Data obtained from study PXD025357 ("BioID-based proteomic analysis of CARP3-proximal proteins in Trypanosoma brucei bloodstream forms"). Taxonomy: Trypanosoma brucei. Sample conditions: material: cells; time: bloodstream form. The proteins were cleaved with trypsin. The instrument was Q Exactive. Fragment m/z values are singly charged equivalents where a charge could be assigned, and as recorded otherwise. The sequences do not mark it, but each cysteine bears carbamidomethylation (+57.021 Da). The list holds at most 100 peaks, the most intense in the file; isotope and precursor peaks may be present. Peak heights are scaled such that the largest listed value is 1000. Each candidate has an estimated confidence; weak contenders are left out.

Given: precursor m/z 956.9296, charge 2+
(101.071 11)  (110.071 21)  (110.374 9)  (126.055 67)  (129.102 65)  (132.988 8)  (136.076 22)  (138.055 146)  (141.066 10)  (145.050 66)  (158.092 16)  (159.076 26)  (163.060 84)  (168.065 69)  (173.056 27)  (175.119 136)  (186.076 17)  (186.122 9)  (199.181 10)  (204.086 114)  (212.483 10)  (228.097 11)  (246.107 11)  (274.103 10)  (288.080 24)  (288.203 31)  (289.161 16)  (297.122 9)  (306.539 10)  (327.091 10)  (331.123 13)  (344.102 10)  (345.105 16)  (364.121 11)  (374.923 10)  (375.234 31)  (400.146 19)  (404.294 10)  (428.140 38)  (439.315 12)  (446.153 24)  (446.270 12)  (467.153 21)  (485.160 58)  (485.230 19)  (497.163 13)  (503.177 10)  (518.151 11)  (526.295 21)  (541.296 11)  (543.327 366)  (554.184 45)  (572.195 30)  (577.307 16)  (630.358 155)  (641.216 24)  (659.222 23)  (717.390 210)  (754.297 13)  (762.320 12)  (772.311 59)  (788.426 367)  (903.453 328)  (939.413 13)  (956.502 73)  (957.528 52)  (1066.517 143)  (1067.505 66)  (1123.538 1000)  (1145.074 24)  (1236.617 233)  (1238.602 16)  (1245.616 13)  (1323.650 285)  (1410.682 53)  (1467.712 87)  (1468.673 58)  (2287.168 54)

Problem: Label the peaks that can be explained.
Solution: 136.076 Imm-Y, 141.066 int GT-H2O, 158.092 y(1)-NH3, 159.076 int GT, 173.056 b(2), 175.119 y(1), 228.097 int TGS-H2O, 246.107 int TGS, 274.103 int DGT, 288.080 b(3), 288.203 y(2), 327.091 b(4)-H2O, 331.123 int DGTG, 345.105 b(4), 375.234 y(3), 428.140 b(5)-H2O, 446.153 b(5), 446.270 y(4), 485.160 b(6)-H2O, 503.177 b(6), 526.295 y(5)-NH3, 543.327 y(5), 572.195 b(7)-H2O, 630.358 y(6), 659.222 b(8)-H2O, 717.390 y(7), 772.311 b(9)-H2O, 788.426 y(8), 903.453 y(9), 1066.517 y(10), 1123.538 y(11), 1236.617 y(12), 1323.650 y(13), 1410.682 y(14), 1467.712 y(15)

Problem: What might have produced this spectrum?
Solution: GDDGTGSSLGYDASSPASLR
Match confidence: near certain

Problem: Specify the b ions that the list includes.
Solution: b2, b3, b4, b5 and b6.